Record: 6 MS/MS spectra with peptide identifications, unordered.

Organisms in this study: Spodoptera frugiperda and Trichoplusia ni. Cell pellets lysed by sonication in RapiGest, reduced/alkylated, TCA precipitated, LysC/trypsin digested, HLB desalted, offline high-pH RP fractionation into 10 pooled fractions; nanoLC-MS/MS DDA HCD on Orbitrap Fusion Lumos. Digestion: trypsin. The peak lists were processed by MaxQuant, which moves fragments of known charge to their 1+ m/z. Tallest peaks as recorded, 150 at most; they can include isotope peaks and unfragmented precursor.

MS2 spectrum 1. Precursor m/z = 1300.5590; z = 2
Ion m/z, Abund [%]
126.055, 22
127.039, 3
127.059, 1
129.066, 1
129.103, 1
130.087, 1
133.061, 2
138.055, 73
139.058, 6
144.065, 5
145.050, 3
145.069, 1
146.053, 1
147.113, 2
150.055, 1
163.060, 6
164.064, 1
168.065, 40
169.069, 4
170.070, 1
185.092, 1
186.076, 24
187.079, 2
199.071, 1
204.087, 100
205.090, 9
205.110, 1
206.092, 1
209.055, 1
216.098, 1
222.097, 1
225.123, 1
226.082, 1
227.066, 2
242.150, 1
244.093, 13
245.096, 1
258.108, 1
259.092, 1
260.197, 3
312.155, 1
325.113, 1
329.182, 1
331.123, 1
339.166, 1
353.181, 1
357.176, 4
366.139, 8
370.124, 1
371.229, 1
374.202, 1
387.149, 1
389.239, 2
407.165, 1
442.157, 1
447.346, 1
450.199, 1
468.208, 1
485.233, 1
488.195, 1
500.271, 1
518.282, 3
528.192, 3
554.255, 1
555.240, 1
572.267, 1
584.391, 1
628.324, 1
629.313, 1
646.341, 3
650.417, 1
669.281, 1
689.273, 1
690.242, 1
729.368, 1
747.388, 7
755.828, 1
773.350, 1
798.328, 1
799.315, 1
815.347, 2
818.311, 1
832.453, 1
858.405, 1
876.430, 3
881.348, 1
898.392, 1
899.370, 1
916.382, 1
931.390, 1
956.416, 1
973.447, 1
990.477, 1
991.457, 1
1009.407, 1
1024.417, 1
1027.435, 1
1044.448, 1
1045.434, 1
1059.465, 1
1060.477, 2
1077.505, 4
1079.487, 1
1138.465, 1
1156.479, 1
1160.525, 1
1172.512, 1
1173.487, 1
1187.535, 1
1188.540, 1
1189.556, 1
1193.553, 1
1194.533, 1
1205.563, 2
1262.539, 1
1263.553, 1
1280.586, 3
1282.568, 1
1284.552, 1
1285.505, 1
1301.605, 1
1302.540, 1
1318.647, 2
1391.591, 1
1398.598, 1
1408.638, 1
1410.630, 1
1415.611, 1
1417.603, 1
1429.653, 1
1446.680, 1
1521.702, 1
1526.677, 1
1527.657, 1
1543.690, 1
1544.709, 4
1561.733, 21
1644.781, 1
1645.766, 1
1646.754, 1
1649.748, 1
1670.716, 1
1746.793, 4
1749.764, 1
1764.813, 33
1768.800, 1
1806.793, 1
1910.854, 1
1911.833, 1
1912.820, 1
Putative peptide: DQLQSNETQEELK carrying about 1038 Da of N-glycan of unsettled composition
Reliability: fairly high
Peaks accounted for:
  147.113 y(1)
  260.197 y(2)
  389.239 y(3)
  518.282 y(4)
  646.341 y(5)
  747.388 y(6)
  876.430 y(7)
  1077.505 y(9)
  1205.563 y(10)
  1318.647 y(11)
  244.093 b(2)
  357.176 b(3)
  485.233 b(4)
  815.347 b(7)
  1302.540 b(11)
  129.103 y(1)-H2O
  371.229 y(3)-H2O
  500.271 y(4)-H2O
  1060.477 y(9)-NH3
  227.066 b(2)-NH3
  1156.479 b(10)-NH3
  1285.505 b(11)-NH3
  138.055 HexNAc fragment oxonium
  144.065 HexNAc fragment oxonium
  168.065 HexNAc-2H2O oxonium
  186.076 HexNAc-H2O oxonium
  204.087 HexNAc oxonium
  366.139 HexHexNAc oxonium
  528.192 Hex2HexNAc oxonium
  1561.733 Y0
  1764.813 Y1
  216.098 internal QS
  242.150 internal QL
  258.108 internal QE
  259.092 internal EE
  329.182 internal LQS
  331.123 internal SNE
  387.149 internal QEE
  488.195 internal ETQE
  139.058 HexNAc fragment oxonium M+1
  145.069 HexNAc fragment oxonium M+1
  169.069 HexNAc-2H2O oxonium M+1
  170.070 HexNAc-2H2O oxonium M+2
  187.079 HexNAc-H2O oxonium M+1
  205.090 HexNAc oxonium M+1
  206.092 HexNAc oxonium M+2
  245.096 b(2) M+1

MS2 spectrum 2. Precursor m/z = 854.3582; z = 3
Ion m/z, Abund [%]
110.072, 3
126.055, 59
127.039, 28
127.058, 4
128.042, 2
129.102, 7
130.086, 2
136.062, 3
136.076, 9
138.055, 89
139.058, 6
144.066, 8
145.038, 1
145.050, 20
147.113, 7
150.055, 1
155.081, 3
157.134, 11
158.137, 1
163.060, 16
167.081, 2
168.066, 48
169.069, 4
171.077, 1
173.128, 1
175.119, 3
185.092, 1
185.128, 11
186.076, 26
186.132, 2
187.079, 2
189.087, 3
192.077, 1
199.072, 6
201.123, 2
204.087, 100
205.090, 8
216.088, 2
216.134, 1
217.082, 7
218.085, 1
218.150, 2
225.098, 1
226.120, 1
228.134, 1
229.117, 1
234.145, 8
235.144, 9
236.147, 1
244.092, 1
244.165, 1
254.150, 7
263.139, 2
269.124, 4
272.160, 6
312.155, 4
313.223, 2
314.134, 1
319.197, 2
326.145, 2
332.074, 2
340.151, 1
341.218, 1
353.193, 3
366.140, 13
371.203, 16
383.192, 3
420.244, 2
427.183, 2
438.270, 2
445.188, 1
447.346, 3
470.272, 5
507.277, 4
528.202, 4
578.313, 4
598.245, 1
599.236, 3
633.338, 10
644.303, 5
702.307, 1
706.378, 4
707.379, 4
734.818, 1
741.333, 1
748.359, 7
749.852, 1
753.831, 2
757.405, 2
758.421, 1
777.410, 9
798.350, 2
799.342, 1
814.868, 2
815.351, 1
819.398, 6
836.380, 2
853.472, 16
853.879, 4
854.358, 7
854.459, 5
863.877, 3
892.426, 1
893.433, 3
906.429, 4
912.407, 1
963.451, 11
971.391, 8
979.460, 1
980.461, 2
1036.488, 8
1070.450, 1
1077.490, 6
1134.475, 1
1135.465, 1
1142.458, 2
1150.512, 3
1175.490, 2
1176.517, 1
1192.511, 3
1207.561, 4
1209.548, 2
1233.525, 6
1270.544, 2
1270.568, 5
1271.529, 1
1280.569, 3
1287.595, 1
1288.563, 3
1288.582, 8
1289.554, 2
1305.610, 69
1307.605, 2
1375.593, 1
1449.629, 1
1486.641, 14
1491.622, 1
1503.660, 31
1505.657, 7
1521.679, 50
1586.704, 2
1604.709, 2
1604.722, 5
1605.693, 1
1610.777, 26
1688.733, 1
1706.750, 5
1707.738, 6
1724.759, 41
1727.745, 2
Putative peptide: ESLDNGSADYVHSK, glycosylated (about 1038 Da of glycan, composition uncertain), taking the precursor as the M+1 isotope peak
Reliability: fairly high
Peaks accounted for:
  147.113 y(1)
  234.145 y(2)
  371.203 y(3)
  470.272 y(4)
  633.338 y(5)
  748.359 y(6)
  819.398 y(7)
  906.429 y(8)
  963.451 y(9)
  1077.490 y(10)
  1192.511 y(11)
  1305.610 y(12)
  217.082 b(2)
  129.102 y(1)-H2O
  130.086 y(1)-NH3
  216.134 y(2)-H2O
  353.193 y(3)-H2O
  1175.490 y(11)-NH3
  1288.582 y(12)-NH3
  644.303 y(12)-H2O²⁺
  199.072 b(2)-H2O
  312.155 b(3)-H2O
  427.183 b(4)-H2O
  598.245 b(6)-H2O
  599.236 b(6)-NH3
  1270.544 b(12)-H2O
  189.087 a(2)
  138.055 HexNAc fragment oxonium
  144.066 HexNAc fragment oxonium
  168.066 HexNAc-2H2O oxonium
  186.076 HexNAc-H2O oxonium
  204.087 HexNAc oxonium
  366.140 HexHexNAc oxonium
  1521.679 Y0
  1724.759 Y1
  173.128 internal SL-CO
  201.123 internal SL
  225.098 internal HS
  229.117 internal LD
  235.144 internal YV-CO
  263.139 internal YV
  110.072 imm H
  136.076 imm Y
  139.058 HexNAc fragment oxonium M+1
  169.069 HexNAc-2H2O oxonium M+1
  187.079 HexNAc-H2O oxonium M+1
  205.090 HexNAc oxonium M+1
  218.085 b(2) M+1
  236.147 internal YV-CO M+1

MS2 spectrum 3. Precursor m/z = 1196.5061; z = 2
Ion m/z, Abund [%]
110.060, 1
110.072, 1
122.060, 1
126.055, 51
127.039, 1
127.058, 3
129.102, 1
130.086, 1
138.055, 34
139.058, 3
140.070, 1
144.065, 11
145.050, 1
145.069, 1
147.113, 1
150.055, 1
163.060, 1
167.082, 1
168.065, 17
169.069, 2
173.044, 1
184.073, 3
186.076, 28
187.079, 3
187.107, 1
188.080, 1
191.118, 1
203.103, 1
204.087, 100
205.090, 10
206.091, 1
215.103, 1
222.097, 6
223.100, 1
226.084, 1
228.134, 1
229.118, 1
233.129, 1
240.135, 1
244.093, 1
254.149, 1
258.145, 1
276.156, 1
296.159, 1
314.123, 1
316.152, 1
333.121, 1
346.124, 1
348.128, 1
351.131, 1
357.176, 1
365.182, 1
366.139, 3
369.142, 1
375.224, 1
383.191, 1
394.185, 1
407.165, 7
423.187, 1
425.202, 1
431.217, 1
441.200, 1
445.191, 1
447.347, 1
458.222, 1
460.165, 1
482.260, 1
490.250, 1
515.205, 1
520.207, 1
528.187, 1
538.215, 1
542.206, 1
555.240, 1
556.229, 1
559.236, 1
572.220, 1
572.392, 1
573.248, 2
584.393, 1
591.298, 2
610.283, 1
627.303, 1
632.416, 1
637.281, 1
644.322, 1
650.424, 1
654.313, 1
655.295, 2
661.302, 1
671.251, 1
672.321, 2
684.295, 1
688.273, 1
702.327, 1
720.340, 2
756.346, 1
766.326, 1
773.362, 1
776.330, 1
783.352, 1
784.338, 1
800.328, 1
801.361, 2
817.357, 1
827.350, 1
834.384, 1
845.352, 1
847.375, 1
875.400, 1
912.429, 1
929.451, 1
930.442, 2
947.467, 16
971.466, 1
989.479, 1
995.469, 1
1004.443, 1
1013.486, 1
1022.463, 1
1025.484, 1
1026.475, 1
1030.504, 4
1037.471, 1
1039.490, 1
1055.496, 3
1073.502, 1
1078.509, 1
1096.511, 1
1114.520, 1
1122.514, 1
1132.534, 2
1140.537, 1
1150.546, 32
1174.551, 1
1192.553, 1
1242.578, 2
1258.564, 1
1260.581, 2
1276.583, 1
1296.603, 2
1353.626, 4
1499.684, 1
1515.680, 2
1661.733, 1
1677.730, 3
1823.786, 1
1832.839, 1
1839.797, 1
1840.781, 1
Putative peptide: IN[+1444.5339]ETDVEK
Reliability: fairly high
Mods: an N-glycan of composition HexNAc4Hex3Fuc1 on N2 | Elemental formula: C95H158N14O56 | Calculated monoisotopic mass: 2390.9946 Da | Residues whose order the peaks leave open: I1-N2
Peaks accounted for:
  375.224 y(3)
  490.250 y(4)
  591.298 y(5)
  720.340 y(6)
  573.248 b(5)
  672.321 b(6)
  801.361 b(7)
  129.102 y(1)-H2O
  258.145 y(2)-H2O
  655.295 b(6)-NH3
  784.338 b(7)-NH3
  644.322 a(6)
  773.362 a(7)
  138.055 HexNAc fragment oxonium
  144.065 HexNAc fragment oxonium
  168.065 HexNAc-2H2O oxonium
  186.076 HexNAc-H2O oxonium
  204.087 HexNAc oxonium
  366.139 HexHexNAc oxonium
  947.467 Y0
  1150.546 Y1
  1296.603 Y1+Fuc
  1353.626 Y2
  1515.680 Y3
  1677.730 Y4
  187.107 internal DV-CO
  215.103 internal DV
  226.084 internal NE-H2O
  229.118 internal VE
  244.093 internal NE
  316.152 internal TDV
  346.124 internal ETD
  445.191 internal ETDV
  460.165 internal NETD
  139.058 HexNAc fragment oxonium M+1
  145.069 HexNAc fragment oxonium M+1
  169.069 HexNAc-2H2O oxonium M+1
  187.079 HexNAc-H2O oxonium M+1
  205.090 HexNAc oxonium M+1
  206.091 HexNAc oxonium M+2

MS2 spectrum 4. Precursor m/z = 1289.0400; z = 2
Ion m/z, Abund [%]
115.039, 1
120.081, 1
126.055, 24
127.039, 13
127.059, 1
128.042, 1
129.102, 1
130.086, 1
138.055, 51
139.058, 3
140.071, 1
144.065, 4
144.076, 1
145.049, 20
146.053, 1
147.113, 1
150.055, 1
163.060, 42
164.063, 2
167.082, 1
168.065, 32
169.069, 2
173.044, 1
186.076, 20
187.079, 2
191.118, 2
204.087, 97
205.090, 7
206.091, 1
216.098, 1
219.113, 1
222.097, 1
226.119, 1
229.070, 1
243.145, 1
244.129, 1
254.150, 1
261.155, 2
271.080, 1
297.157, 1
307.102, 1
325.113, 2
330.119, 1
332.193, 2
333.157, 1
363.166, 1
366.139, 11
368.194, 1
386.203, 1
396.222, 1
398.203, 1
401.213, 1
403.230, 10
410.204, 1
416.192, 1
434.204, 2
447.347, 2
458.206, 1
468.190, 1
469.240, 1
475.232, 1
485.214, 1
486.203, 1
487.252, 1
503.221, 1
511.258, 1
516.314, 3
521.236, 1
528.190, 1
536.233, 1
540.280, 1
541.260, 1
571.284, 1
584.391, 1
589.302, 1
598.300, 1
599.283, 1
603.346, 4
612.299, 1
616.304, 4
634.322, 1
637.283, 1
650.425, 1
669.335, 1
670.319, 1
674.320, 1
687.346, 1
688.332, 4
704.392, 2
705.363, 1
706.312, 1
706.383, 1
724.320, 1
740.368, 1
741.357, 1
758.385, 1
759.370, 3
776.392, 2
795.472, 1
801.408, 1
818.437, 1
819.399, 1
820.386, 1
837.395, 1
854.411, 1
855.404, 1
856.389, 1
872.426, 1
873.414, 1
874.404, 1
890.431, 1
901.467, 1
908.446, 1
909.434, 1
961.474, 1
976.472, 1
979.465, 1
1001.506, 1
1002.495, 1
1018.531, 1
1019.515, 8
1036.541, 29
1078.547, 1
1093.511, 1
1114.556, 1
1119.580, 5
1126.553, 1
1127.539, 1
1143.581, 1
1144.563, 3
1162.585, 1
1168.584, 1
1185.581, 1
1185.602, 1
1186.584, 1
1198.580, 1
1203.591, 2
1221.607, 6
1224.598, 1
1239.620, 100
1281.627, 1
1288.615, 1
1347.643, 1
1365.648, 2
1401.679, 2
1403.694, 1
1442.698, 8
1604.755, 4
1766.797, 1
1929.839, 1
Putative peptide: AFN[+1540.5285]TSIAANK
Reliability: fairly high
Mods: an N-glycan of composition HexNAc2Hex7 on N3 | Elemental formula: C103H169N15O60 | Calculated monoisotopic mass: 2576.0634 Da | Residues whose order the peaks leave open: A1-F2
Peaks accounted for:
  261.155 y(2)
  332.193 y(3)
  403.230 y(4)
  516.314 y(5)
  603.346 y(6)
  704.392 y(7)
  818.437 y(8)
  434.204 b(4)
  634.322 b(6)
  705.363 b(7)
  776.392 b(8)
  890.431 b(9)
  129.102 y(1)-H2O
  243.145 y(2)-H2O
  801.408 y(8)-NH3
  503.221 b(5)-H2O
  616.304 b(6)-H2O
  687.346 b(7)-H2O
  688.332 b(7)-NH3
  758.385 b(8)-H2O
  759.370 b(8)-NH3
  191.118 a(2)
  138.055 HexNAc fragment oxonium
  144.065 HexNAc fragment oxonium
  168.065 HexNAc-2H2O oxonium
  186.076 HexNAc-H2O oxonium
  204.087 HexNAc oxonium
  366.139 HexHexNAc oxonium
  528.190 Hex2HexNAc oxonium
  1036.541 Y0
  1239.620 Y1
  1442.698 Y2
  1604.755 Y3
  216.098 internal NT
  363.166 internal FNT
  139.058 HexNAc fragment oxonium M+1
  169.069 HexNAc-2H2O oxonium M+1
  187.079 HexNAc-H2O oxonium M+1
  205.090 HexNAc oxonium M+1
  206.091 HexNAc oxonium M+2

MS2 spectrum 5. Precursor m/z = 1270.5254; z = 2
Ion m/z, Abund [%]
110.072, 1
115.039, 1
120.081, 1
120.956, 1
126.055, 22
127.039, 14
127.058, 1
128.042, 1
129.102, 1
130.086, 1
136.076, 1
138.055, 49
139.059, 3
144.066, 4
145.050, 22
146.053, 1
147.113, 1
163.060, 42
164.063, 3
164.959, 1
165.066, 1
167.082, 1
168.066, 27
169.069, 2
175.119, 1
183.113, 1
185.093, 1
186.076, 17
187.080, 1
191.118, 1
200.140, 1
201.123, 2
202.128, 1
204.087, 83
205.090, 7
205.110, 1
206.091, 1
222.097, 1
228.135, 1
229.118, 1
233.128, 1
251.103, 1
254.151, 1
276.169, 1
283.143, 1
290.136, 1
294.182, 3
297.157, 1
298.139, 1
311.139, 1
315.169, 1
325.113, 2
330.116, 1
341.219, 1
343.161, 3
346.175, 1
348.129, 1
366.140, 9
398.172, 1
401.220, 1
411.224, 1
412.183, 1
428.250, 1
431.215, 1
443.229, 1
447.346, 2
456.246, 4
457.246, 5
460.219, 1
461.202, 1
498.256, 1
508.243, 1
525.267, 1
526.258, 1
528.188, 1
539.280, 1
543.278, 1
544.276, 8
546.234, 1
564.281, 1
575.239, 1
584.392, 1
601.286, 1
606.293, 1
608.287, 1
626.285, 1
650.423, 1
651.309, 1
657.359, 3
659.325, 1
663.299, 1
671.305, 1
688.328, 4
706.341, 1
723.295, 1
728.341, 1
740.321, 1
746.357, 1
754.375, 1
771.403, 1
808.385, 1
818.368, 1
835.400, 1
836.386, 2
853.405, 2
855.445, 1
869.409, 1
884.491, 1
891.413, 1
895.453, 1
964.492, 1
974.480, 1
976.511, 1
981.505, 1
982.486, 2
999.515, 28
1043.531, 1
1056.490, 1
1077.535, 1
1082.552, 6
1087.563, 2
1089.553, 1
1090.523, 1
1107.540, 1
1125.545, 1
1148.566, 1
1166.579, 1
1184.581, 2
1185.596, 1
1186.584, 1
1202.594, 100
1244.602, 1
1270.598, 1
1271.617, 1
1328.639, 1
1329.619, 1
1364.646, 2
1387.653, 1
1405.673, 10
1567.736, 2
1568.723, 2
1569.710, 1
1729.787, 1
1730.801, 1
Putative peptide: DIN[+1540.5285]LSYFK
Reliability: fairly high
Mods: an N-glycan of composition HexNAc2Hex7 on N3 | Elemental formula: C105H166N12O59 | Calculated monoisotopic mass: 2539.0358 Da | Residues whose order the peaks leave open: D1-I2
Peaks accounted for:
  147.113 y(1)
  294.182 y(2)
  457.246 y(3)
  544.276 y(4)
  657.359 y(5)
  771.403 y(6)
  229.118 b(2)
  343.161 b(3)
  456.246 b(4)
  543.278 b(5)
  853.405 b(7)
  129.102 y(1)-H2O
  276.169 y(2)-H2O
  525.267 b(5)-H2O
  688.328 b(6)-H2O
  836.386 b(7)-NH3
  201.123 a(2)
  428.250 a(4)
  138.055 HexNAc fragment oxonium
  144.066 HexNAc fragment oxonium
  168.066 HexNAc-2H2O oxonium
  186.076 HexNAc-H2O oxonium
  204.087 HexNAc oxonium
  366.140 HexHexNAc oxonium
  528.188 Hex2HexNAc oxonium
  999.515 Y0
  1202.594 Y1
  1405.673 Y2
  1567.736 Y3
  200.140 internal IN-CO
  228.135 internal IN
  251.103 internal SY
  283.143 internal YF-CO
  297.157 internal NLS-H2O
  311.139 internal YF
  315.169 internal NLS
  341.219 internal INL
  398.172 internal SYF
  139.059 HexNAc fragment oxonium M+1
  169.069 HexNAc-2H2O oxonium M+1
  187.080 HexNAc-H2O oxonium M+1
  202.128 a(2) M+1
  205.090 HexNAc oxonium M+1
  206.091 HexNAc oxonium M+2

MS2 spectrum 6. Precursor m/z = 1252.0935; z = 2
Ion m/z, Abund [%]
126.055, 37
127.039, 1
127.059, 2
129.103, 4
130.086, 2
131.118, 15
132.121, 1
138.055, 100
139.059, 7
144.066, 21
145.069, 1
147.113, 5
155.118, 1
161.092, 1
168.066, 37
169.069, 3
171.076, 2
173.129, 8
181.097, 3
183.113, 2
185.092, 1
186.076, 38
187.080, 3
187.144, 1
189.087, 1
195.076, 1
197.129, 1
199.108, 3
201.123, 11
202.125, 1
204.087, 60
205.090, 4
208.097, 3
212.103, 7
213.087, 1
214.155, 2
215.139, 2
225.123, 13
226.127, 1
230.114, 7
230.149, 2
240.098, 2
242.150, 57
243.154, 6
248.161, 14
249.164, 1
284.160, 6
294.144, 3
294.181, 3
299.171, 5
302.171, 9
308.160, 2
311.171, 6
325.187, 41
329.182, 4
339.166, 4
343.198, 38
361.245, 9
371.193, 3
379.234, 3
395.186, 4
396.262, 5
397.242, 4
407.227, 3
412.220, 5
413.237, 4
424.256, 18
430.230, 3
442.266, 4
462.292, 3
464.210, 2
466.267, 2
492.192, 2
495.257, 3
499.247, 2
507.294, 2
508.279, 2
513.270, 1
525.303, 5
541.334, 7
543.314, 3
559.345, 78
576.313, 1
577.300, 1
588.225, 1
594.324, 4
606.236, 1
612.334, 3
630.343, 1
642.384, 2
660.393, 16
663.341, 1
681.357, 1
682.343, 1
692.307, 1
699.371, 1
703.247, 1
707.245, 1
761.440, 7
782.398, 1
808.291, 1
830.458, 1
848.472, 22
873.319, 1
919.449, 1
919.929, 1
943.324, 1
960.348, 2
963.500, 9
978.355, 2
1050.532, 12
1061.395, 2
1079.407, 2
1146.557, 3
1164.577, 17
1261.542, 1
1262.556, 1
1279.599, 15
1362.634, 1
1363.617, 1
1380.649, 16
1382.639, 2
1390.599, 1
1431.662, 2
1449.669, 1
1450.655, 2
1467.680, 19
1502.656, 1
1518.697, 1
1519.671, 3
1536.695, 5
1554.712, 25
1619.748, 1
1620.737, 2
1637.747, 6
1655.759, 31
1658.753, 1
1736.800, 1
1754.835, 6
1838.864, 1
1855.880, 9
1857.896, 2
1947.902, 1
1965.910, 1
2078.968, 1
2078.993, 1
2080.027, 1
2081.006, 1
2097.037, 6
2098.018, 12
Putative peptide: IQTVTSSTDNSDSTTPTLTK with O-linked sugar of composition HexNAc2 (+406.159 Da) (unlocalised)
Reliability: fairly high
Peaks accounted for:
  147.113 y(1)
  248.161 y(2)
  361.245 y(3)
  462.292 y(4)
  559.345 y(5)
  660.393 y(6)
  761.440 y(7)
  848.472 y(8)
  963.500 y(9)
  1050.532 y(10)
  1164.577 y(11)
  1279.599 y(12)
  1380.649 y(13)
  1467.680 y(14)
  1554.712 y(15)
  1655.759 y(16)
  1754.835 y(17)
  1855.880 y(18)
  242.150 b(2)
  343.198 b(3)
  442.266 b(4)
  543.314 b(5)
  129.103 y(1)-H2O
  130.086 y(1)-NH3
  230.149 y(2)-H2O
  541.334 y(5)-H2O
  642.384 y(6)-H2O
  1146.557 y(11)-H2O
  1450.655 y(14)-NH3
  1536.695 y(15)-H2O
  1637.747 y(16)-H2O
  225.123 b(2)-NH3
  325.187 b(3)-H2O
  424.256 b(4)-H2O
  525.303 b(5)-H2O
  612.334 b(6)-H2O
  214.155 a(2)
  138.055 HexNAc fragment oxonium
  144.066 HexNAc fragment oxonium
  168.066 HexNAc-2H2O oxonium
  186.076 HexNAc-H2O oxonium
  204.087 HexNAc oxonium
  2097.037 Y0
  161.092 internal TS-CO
  171.076 internal TS-H2O
  173.129 internal TV-CO
  181.097 internal TP-H2O
  183.113 internal TV-H2O
  187.144 internal TL-CO
  189.087 internal TS
  197.129 internal TL-H2O
  199.108 internal TP
  201.123 internal TV
  212.103 internal QT-H2O
  215.139 internal TL
  230.114 internal QT
  284.160 internal TVT-H2O
  302.171 internal TVT
  311.171 internal QTV-H2O
  329.182 internal QTV
  413.237 internal TPTL
  430.230 internal QTVT
  139.059 HexNAc fragment oxonium M+1
  145.069 HexNAc fragment oxonium M+1
  169.069 HexNAc-2H2O oxonium M+1
  187.080 HexNAc-H2O oxonium M+1
  202.125 internal TV M+1
  205.090 HexNAc oxonium M+1
  226.127 b(2)-NH3 M+1
  243.154 b(2) M+1
  249.164 y(2) M+1